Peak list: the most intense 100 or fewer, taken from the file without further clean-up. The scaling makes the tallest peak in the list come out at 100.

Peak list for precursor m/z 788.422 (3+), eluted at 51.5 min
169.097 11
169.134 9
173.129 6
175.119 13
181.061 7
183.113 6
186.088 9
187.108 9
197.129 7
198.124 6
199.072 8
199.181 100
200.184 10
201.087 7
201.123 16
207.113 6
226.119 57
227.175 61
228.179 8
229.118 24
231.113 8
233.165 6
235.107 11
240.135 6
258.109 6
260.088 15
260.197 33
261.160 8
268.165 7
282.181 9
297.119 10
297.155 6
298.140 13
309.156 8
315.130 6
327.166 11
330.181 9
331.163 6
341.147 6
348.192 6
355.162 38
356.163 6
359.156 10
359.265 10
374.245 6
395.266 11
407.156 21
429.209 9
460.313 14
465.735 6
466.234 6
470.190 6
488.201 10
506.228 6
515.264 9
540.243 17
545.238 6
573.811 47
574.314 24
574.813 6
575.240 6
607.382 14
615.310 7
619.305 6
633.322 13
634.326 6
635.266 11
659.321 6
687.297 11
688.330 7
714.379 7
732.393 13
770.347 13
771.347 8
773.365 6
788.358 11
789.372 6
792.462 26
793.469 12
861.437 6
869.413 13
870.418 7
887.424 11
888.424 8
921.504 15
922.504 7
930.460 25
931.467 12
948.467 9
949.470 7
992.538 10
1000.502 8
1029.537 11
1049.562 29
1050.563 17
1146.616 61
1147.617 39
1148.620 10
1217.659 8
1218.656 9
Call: LLFSGDVESVVAPGAEGQFTVLK - 0.99
Molecular formula: C108H171N25O34 | Calculated mass: 2362.2420 Da | Share of listed intensity explained: 66% | Backbone bonds with an ion: 15 of 22 | Protein: ATP synthase epsilon chain (atpC, A0A9W6GXS2) | Location: 14-36 | Order not shown by the fragments: S4-D6, V10-A12, G17-Q18, L22-K23
Explained peaks:
260.197	y2
359.265	y3
460.313	y4
607.382	y5
792.462	y7
921.504	y8
992.538	y9
1049.562	y10
573.811	y11^2
227.175	b2
374.245	b3
633.322	b6
732.393	b7
861.437	b8
948.467	b9
615.310	b6-18
714.379	b7-18
930.460	b9-18
199.181	a2
169.097	internal-AP
173.129	internal-TV-28
183.113	internal-TV-18
186.088	internal-GQ
187.108	internal-SV
201.087	internal-AE
201.123	internal-TV
207.113	internal-FS-28
226.119	internal-APG
229.118	internal-VE
233.165	internal-LF-28
235.107	internal-FS
258.109	internal-GAE
260.088	internal-SGD
261.160	internal-LF
268.165	internal-VAP
297.119	internal-EGQ-18
297.155	internal-APGA
315.130	internal-EGQ
330.181	internal-LFS-18
348.192	internal-LFS
355.162	internal-PGAE
359.156	internal-SGDV
407.156	internal-FSGD
540.243	internal-PGAEGQ
200.184	a2 M+1
228.179	b2 M+1
356.163	internal-PGAE M+1
574.314	y11^2 M+1
574.813	y11^2 M+2
634.326	b6 M+1
793.469	y7 M+1
922.504	y8 M+1
931.467	b9-18 M+1
949.470	b9 M+1
1050.563	y10 M+1

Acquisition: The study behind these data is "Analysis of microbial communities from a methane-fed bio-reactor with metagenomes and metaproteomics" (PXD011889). Recorded for this sample: organism: bioreactor microbial community (Methylocystis, Pseudoxanthomonas, Meiothermus); treatment: methane with selenate as electron acceptor. The protein sample was treated with trypsin for digestion. Recorded with HCD fragmentation (instrument: Q Exactive Plus).